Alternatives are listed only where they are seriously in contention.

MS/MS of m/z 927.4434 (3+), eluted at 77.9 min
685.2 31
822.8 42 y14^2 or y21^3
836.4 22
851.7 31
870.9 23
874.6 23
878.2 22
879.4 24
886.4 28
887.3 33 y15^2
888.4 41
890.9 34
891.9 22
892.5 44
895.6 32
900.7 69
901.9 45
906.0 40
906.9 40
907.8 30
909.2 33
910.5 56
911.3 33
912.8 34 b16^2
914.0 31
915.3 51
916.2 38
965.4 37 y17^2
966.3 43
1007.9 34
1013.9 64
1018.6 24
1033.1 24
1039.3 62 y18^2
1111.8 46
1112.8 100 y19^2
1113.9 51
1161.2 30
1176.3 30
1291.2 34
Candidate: LSDLQFFVGESM(+15.99)HDDSSLVLAYYK (0.90)
Modifications: oxidation on M12; Chemical formula: C126H186N28O41S; Monoisotopic mass: 2779.3051 Da; Precursor mass error: +1.2 ppm; Share of listed intensity explained: 20%; Measured neutral mass: 2779.308 Da

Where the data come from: Enzyme: trypsin. The spectra were recorded with CID fragmentation. MS2 resolution: low (0.5 m/z tolerance).